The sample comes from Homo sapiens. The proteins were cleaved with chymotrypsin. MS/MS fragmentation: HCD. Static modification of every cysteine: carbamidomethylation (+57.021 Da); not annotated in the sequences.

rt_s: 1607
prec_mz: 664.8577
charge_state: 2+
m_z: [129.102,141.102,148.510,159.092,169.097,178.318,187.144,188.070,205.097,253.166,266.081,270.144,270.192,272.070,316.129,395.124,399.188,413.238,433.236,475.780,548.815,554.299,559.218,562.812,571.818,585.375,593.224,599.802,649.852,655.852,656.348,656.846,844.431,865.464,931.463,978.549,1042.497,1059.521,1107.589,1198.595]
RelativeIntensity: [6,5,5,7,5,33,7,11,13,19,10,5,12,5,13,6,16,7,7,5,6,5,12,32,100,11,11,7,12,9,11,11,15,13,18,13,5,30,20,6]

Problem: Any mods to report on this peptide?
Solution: The answer is no.

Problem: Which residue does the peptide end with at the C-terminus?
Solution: Tryptophan (W).

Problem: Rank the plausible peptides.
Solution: IRQSPSRGLEW
Confidence in the match: near certain

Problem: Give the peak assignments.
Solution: y1+ at 205.097, y7+ at 844.431, y8+ at 931.463, y9+ at 1059.521, b2+ at 270.192, b7++ at 413.238, b10++ at 562.812, y2-H2O+ at 316.129, y9-NH3+ at 1042.497, y10-NH3+ at 1198.595, y10-NH3++ at 599.802, b2-NH3+ at 253.166, b8-NH3+ at 865.464, b8-NH3++ at 433.236, b9-NH3+ at 978.549, b10-NH3+ at 1107.589, b10-NH3++ at 554.299, precursor-H2O++ at 655.852, precursor-NH3++ at 656.348, Imm-W at 159.092, precursor-NH3++ iso1 at 656.846